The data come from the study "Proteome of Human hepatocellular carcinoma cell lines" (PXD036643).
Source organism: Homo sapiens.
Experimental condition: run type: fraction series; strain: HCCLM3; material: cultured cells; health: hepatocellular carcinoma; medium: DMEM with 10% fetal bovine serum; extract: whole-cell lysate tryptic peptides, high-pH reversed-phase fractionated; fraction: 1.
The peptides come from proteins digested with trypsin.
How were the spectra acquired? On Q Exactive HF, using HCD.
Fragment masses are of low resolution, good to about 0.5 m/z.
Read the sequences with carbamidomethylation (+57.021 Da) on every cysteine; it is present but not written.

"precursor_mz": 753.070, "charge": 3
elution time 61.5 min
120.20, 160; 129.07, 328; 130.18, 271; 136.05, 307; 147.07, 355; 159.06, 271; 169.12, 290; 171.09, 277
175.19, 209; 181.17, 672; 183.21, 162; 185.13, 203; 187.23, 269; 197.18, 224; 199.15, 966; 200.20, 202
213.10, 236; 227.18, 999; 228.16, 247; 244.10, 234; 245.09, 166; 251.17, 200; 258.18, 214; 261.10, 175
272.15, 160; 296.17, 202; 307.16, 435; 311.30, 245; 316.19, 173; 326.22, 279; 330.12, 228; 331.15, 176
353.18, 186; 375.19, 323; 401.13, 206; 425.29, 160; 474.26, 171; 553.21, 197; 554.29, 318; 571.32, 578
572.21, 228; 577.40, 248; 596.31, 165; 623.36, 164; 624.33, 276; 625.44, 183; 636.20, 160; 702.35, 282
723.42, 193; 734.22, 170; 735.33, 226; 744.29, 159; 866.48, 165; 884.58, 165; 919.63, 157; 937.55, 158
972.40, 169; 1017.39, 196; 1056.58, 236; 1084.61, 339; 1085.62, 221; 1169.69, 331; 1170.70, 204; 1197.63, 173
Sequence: LSNSSSSVSPLILSSNLPVNNK - fairly high, 90%
Theoretical neutral mass: 2256.1961 Da; Intensity explained: 19%; Backbone bonds with an ion: 5 of 21; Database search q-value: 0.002; Source protein: Ashwin (C2orf49, Q9BVC5); Location: 142-163; Organism: Homo sapiens; Observed mass: 2256.188 Da
Peak identities:
571.32,y(5)
147.07,y(1)
129.07,y(1)-H2O
375.19,y(3)
554.29,y(5)-NH3
244.10,y(2)-NH3
572.21,y(5) isotope
553.21,y(5)-H2O
261.10,y(2)
474.26,y(4)
972.40,y(9) or y(19)^2
744.29,b(8)-H2O